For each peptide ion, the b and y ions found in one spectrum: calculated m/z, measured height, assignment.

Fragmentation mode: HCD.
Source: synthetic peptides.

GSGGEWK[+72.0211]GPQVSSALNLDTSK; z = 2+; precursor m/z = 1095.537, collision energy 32
147.113 6 y1
202.082 1 b3
234.145 23 y2
335.193 24 y3
388.146 13 b5
450.219 29 y4
518.269 2 y10²⁺
563.304 13 y5
574.226 29 b6
677.346 32 y6
774.342 39 b7
790.430 13 y7
808.928 15 y15²⁺
831.363 18 b8
861.468 9 y8
901.968 1 y16²⁺
928.416 1 b9
948.500 17 y9
1023.511 5 y19²⁺
1035.532 68 y10
1056.474 1 b10
1134.600 21 y11
1155.543 10 b11
1242.575 8 b12
1262.659 4 y12
1359.711 54 y13
1400.644 3 b14
1416.733 100 y14
1616.849 10 y15
1802.928 3 y16
1931.971 2 y17

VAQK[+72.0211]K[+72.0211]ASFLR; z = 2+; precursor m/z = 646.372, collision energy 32
171.113 43 b2
175.119 40 y1
288.203 19 y2
299.171 23 b3
350.205 1 b5²⁺
397.232 3 y6²⁺
435.271 22 y3
497.290 18 y7²⁺
499.287 22 b4
522.303 52 y4
559.316 1 b9²⁺
561.319 29 y8²⁺
593.341 97 y5
596.838 14 y9²⁺
699.404 5 b5
770.441 1 b6
793.457 100 y6
857.473 2 b7
993.573 75 y7
1004.541 1 b8
1117.625 1 b9
1121.631 32 y8
1192.668 10 y9

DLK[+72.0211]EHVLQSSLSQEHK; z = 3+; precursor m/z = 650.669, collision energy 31
147.113 100 y1
207.111 5 y3²⁺
229.118 47 b2
271.140 8 y4²⁺
284.172 65 y2
314.656 18 y5²⁺
348.172 17 b5²⁺
371.198 23 y6²⁺
397.706 17 b6²⁺
413.214 12 y3
414.714 18 y7²⁺
429.234 35 b3
454.248 12 b7²⁺
458.230 37 y8²⁺
518.277 46 b8²⁺
541.273 7 y4
558.277 7 b4
561.793 7 b9²⁺
578.801 3 y10²⁺
605.309 1 b10²⁺
628.305 99 y5
695.336 44 b5
696.865 13 y12²⁺
705.367 15 b12²⁺
741.389 55 y6
761.386 25 y13²⁺
794.404 54 b6
828.421 46 y7
833.918 2 b14²⁺
861.444 89 y14²⁺
907.488 79 b7
915.453 96 y8
1035.547 15 b8
1043.512 15 y9
1122.579 3 b9
1156.596 25 y10
1209.611 5 b10
1666.828 1 b14

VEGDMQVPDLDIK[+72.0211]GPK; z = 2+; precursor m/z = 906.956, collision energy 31
147.113 5 y1
229.118 16 b2
244.166 3 y2
286.140 4 b3
301.187 12 y3
501.303 12 y4
527.793 4 y9²⁺
532.207 5 b5
614.387 7 y5
660.266 15 b6
729.414 6 y6
759.334 9 b7
842.498 9 y7
856.387 1 b8
857.422 1 y15²⁺
957.525 4 y8
971.414 1 b9
1054.578 100 y9
1153.646 39 y10
1281.705 6 y11
1412.745 2 y12
1512.725 1 b13
1527.772 1 y13
1584.794 1 y14

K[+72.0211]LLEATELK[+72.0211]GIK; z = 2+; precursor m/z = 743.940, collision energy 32
147.113 61 y1
260.197 4 y2
314.207 98 b2
317.218 16 y3
427.292 44 b3
429.234 7 b7²⁺
517.334 19 y4
556.334 10 b4
630.419 7 y5
759.461 20 y6
857.461 2 b7
860.509 28 y7
931.546 64 y8
1060.589 83 y9
1170.662 39 b9
1173.672 100 y10
1286.757 27 y11

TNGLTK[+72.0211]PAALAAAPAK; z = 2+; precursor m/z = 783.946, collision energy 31
147.113 10 y1
216.098 26 b2
218.150 3 y2
273.119 42 b3
315.203 25 y3
386.240 27 y4
440.766 3 y10²⁺
457.277 4 y5
487.251 7 b5
528.314 9 y6
540.824 5 y11²⁺
591.330 4 b12²⁺
641.398 5 y7
687.367 3 b6
712.435 2 y8
784.420 97 b7
880.525 100 y10
926.494 1 b9
1080.641 15 y11
1110.615 2 b11
1181.689 17 y12
1294.773 2 y13
1351.794 4 y14

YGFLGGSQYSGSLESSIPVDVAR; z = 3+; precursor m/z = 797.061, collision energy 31
175.119 11 y1
221.092 3 b2
246.156 4 y2
280.164 1 y5²⁺
328.690 16 y6²⁺
345.224 18 y3
368.160 9 b3
385.232 4 y7²⁺
460.251 15 y4
472.264 1 y9²⁺
481.245 3 b4
536.785 1 y10²⁺
538.266 1 b5
559.320 13 y5
595.287 2 b6
656.373 100 y6
682.320 1 b7
769.457 10 y7
810.378 1 b8
854.431 1 y16²⁺
856.489 10 y8
943.521 10 y9
973.441 1 b9
1060.473 2 b10
1072.563 5 y10
1117.495 1 b11
1185.647 2 y11
1204.527 9 b12
1317.611 1 b13
1329.701 1 y13
1446.654 1 b14

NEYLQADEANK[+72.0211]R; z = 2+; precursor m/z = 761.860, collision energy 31
175.119 100 y1
244.093 78 b2
375.235 8 y2
407.156 80 b3
489.278 10 y3
502.244 10 y8²⁺
520.240 7 b4
558.786 1 y9²⁺
560.315 19 y4
640.318 1 y10²⁺
648.299 2 b5
689.358 18 y5
719.336 11 b6
804.385 37 y6
875.422 63 y7
1003.480 54 y8
1034.443 1 b9
1116.564 30 y9
1279.628 11 y10

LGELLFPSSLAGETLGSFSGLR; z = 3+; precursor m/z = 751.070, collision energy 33
171.113 5 b2
173.116 1 y3²⁺
175.119 6 y1
288.203 1 y2
300.155 23 b3
345.224 5 y3
413.239 16 b4
418.735 1 y8²⁺
432.257 10 y4
526.324 7 b5
562.291 1 y11²⁺
579.325 11 y5
654.351 1 y13²⁺
666.357 19 y6
673.392 12 b6
723.378 100 y7
770.445 1 b7
789.910 4 y16²⁺
836.462 25 y8
857.477 1 b8
863.444 2 y17²⁺
937.510 21 y9
944.509 3 b9
1057.593 2 b10
1066.553 5 y10
1123.574 22 y11
1128.630 2 b11
1185.651 1 b12
1194.611 13 y12
1307.695 2 y13
1314.694 2 b13
1394.727 3 y14
1415.742 1 b14
1481.759 3 y15
1578.812 1 y16

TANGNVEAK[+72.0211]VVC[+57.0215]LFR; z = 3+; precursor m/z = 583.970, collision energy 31
173.092 95 b2
175.119 100 y1
218.139 9 y3²⁺
322.187 76 y2
435.271 52 y3
458.199 4 b5
479.235 31 b9²⁺
557.268 50 b6
686.310 58 b7
757.348 8 b8
1056.532 50 b10